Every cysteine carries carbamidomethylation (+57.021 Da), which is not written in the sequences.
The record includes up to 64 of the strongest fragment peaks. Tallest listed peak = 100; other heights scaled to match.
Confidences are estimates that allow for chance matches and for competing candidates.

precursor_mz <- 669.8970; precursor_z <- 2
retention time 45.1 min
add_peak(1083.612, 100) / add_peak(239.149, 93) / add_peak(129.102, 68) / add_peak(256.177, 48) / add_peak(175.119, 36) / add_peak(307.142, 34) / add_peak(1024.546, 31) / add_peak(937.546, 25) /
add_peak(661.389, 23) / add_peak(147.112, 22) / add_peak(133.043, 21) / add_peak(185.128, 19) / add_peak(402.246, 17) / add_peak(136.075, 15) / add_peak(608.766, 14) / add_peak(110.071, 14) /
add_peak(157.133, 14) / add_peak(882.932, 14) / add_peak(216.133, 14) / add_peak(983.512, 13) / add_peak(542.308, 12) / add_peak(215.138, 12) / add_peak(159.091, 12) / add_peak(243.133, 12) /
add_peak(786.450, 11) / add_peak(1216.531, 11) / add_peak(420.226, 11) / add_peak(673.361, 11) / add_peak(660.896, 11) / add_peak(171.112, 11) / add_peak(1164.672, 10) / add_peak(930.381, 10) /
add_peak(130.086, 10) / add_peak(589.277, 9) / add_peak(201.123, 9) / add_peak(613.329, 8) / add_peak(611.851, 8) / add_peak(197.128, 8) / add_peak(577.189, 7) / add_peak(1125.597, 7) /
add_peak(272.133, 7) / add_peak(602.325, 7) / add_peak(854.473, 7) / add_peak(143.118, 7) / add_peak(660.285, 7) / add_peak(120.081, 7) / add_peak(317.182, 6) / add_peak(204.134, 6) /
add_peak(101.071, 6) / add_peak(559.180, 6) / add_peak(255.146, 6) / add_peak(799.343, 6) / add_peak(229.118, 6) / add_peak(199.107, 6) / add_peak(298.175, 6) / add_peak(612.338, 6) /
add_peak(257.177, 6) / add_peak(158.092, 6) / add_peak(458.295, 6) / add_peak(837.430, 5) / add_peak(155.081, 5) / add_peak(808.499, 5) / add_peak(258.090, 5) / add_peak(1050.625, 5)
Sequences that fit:
- VRPSIIAAELNR | 0.99
PTMs: none | Theoretical neutral mass: 1337.7779 Da | Error: +1.1 ppm
Interpreted peaks:
157.133	int(IA-CO)
158.092	y1-NH3
175.119	y1
185.128	int(IA)
201.123	int(SI)
215.138	int(EL-CO)
239.149	b2-NH3
243.133	int(EL)
256.177	b2
272.133	y2-NH3
298.175	int(PSI)
402.246	y3
542.308	y10 2+
602.325	y5
611.851	y11-NH3 2+
660.896	precursor-H2O 2+
661.389	precursor-NH3 2+
673.361	y6
786.450	y7
808.499	b8
937.546	b9
1050.625	b10
1083.612	y10
1164.672	b11

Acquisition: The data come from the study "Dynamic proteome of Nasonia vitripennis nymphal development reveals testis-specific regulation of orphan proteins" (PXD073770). Sample from Nasonia vitripennis. Digestion protease: trypsin. Analysis was carried out on Q Exactive HF.